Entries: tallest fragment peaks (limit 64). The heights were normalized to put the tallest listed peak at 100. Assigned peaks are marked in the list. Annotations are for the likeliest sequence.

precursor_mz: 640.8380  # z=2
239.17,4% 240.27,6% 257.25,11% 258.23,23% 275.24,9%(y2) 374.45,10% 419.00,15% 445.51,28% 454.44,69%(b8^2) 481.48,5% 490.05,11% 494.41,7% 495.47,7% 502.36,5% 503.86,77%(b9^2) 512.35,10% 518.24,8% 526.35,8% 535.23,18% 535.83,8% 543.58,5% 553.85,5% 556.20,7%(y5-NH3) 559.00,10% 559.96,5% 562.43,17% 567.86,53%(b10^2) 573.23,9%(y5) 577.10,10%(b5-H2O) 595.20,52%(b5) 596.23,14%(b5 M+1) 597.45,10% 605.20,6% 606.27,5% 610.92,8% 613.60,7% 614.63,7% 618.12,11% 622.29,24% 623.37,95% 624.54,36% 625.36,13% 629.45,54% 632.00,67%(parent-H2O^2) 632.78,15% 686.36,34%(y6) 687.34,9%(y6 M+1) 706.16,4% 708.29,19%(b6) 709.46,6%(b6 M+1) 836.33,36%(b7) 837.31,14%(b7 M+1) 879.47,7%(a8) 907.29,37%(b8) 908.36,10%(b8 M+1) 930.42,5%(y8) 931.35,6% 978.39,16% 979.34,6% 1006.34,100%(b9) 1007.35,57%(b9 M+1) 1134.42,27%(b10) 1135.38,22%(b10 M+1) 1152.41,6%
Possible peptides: {"GHREDIQAVQK": 0.99}
Mods: none
Elemental formula: C53H89N19O18
Precursor mass error: -1.4 ppm
Share of listed intensity explained: 57%
Bond coverage: 7 of 10
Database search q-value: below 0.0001
Protein: K Homology domain-containing protein (BEMITA_LOCUS978, A0A9P0EW62)
Order taken from the database: G1-R3, E4-D5

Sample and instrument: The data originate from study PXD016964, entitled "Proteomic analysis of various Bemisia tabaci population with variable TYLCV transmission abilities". Origin (species): Bemisia tabaci. The sample: material: whole adult insects; medium: cotton seedlings. Enzyme: trypsin. Mass spectrometer: LTQ Orbitrap Velos. Expect fragment mass errors of up to 0.5 m/z.